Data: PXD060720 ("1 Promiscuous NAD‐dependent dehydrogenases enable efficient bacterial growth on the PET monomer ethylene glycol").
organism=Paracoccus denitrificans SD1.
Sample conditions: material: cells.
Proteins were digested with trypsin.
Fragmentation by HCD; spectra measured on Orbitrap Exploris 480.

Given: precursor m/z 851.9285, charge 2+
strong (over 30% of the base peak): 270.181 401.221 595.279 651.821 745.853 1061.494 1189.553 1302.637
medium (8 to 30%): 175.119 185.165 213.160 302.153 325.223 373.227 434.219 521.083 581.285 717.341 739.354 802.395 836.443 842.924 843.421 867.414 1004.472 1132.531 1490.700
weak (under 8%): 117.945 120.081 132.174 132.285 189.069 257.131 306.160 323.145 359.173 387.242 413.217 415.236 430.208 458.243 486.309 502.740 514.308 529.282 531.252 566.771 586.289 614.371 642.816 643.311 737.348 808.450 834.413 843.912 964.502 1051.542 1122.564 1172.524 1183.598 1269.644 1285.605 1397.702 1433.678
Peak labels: y1 +R at 175.119, y2 +M at 306.160, y3 +Q at 434.219, y4 +F at 581.285, y6 +SA at 739.354, y7 +Q at 867.414, y8 +H at 1004.472, y8 2+ at 502.740, y9 +G at 1061.494, y9 2+ at 531.252, y10 +A at 1132.531, y10 2+ at 566.771, y11 +G at 1189.553, y11 2+ at 595.279, y12 +I at 1302.637, y12 2+ at 651.821, y13 +M at 1433.678, y13 2+ at 717.341, y14 +G at 1490.700, y14 2+ at 745.853, y15 2+ +L at 802.395, b2 +VL at 213.160, b3 +G at 270.181, b4 +M at 401.221, b5 +I at 514.308, b9 at 836.443, b10 +Q at 964.502, b11 +S at 1051.542, b12 +A at 1122.564, b13 +F at 1269.644, b14 +Q at 1397.702, y11-NH3 at 1172.524, y12-NH3 at 1285.605, y12-H2O 2+ at 642.816, y12-NH3 2+ at 643.311, a2 at 185.165, a4 at 373.227, a5 at 486.309, a9 at 808.450, precursor-H2O 2+ at 842.924, precursor-NH3 2+ at 843.421, int(GM) at 189.069, int(LGM) at 302.153, int(GHQ) at 323.145, int(GMIG) at 359.173, int(LGMI) at 415.236, immonium F at 120.081
Proposed peptide: VLGMIGAGHQSAFQMR
Assignment confidence: 0.99
PTMs: none
Precursor error: -1.1 ppm
Cleavages seen: 15 of 15
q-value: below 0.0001
Protein: Iminosuccinate reductase (bhcD, A1B8Z0)
Protein positions: 129-144
Protein's organism: Paracoccus denitrificans
Residues whose order the peaks leave open: none